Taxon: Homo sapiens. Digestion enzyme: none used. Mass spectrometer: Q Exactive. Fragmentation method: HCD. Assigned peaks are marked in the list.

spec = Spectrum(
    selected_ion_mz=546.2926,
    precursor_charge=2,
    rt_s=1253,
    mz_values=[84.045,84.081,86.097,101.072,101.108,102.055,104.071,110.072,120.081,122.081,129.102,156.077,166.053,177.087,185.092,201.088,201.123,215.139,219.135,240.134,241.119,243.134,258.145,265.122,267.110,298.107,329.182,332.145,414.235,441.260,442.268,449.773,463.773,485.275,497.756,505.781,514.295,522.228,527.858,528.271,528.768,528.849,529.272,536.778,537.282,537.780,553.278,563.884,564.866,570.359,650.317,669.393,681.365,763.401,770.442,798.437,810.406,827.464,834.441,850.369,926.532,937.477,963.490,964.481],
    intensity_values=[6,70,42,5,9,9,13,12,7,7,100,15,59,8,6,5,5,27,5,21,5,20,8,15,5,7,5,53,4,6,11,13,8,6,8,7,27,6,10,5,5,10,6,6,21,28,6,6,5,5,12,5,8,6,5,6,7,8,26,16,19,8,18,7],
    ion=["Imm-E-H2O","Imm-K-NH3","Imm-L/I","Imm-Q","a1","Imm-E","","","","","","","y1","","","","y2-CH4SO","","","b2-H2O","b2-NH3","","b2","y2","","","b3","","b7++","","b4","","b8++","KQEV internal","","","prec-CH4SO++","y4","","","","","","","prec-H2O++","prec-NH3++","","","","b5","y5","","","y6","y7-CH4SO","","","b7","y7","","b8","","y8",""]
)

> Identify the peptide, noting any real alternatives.
KEALKQEVM[+15.9949], probability 99%

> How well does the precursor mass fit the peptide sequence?
m/z calculated: 546.2919. Resulting error: +1.3 ppm.

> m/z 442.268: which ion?
The peak at m/z 442.268 is b4: the first 4 residues (KEAL), charge 1+.

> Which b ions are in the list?
b2, b3, b4, b5, b7 and b8.